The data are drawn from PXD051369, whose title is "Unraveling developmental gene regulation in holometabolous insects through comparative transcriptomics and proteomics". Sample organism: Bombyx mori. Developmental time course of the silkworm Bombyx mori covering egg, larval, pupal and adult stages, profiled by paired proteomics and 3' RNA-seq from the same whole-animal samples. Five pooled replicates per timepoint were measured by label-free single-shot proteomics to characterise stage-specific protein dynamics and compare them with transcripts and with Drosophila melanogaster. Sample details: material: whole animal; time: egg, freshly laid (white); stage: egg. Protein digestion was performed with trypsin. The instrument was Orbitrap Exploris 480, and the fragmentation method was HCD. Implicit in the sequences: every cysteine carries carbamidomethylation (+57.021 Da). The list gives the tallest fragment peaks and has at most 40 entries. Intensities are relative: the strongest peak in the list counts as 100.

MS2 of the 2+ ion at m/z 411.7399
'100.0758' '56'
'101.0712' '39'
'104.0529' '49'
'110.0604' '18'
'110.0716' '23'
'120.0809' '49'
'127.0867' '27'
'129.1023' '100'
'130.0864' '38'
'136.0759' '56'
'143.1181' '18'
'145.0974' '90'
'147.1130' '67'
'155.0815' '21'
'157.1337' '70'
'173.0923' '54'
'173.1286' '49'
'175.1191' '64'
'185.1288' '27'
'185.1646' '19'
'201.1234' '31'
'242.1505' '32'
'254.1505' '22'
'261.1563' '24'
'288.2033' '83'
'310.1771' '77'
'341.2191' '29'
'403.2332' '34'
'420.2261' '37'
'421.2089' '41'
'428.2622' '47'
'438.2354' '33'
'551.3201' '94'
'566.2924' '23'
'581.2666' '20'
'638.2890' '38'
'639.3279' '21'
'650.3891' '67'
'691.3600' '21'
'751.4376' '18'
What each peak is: 147.1130 -> y1; 310.1771 -> y2; 438.2354 -> y3; 551.3201 -> y4; 650.3891 -> y5; 751.4376 -> y6; 173.0923 -> b2; 129.1023 -> y1-H2O; 130.0864 -> y1-NH3; 420.2261 -> y3-H2O; 421.2089 -> y3-NH3; 155.0815 -> b2-H2O; 254.1505 -> b3-H2O; 145.0974 -> a2; 173.1286 -> internal TV-CO; 201.1234 -> internal TV; 242.1505 -> internal LQ; 341.2191 -> internal VLQ; 101.0712 -> Q immonium; 136.0759 -> Y immonium
Matches:
1. ATVLQYK, 99%
Monoisotopic mass: 821.4647 Da
Bond coverage: 6 of 6
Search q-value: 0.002
Neutral mass: 821.465 Da